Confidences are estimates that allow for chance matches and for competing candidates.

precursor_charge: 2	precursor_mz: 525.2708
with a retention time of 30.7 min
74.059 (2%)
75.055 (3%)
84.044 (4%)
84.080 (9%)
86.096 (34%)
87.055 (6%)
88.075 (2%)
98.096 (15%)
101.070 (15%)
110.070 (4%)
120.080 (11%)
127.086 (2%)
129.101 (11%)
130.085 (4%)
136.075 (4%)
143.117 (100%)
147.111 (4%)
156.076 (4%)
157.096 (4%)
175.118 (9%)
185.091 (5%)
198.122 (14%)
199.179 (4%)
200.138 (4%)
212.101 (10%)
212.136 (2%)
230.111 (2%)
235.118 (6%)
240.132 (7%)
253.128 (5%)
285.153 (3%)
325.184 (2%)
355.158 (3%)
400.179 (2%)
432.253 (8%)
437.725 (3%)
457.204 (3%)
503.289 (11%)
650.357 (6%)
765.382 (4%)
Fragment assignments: 175.118 y1 +R, 432.253 y4 +SAV, 503.289 y5 +A, 650.357 y6 +F, 765.382 y7 +D, 285.153 b2 +[Carbamidomethyl]-LN, 400.179 b3 +D, 143.117 a1, 212.101 internal-ASA-H2O, 230.111 internal-ASA, 86.096 immonium L/I, 87.055 immonium N, 120.080 immonium F
Shortlist:
  [Carbamidomethyl]-LNDFASAVR - leaning
Observed mass: 1048.527 Da

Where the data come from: For digestion, trypsin was used. Acquired with HCD fragmentation.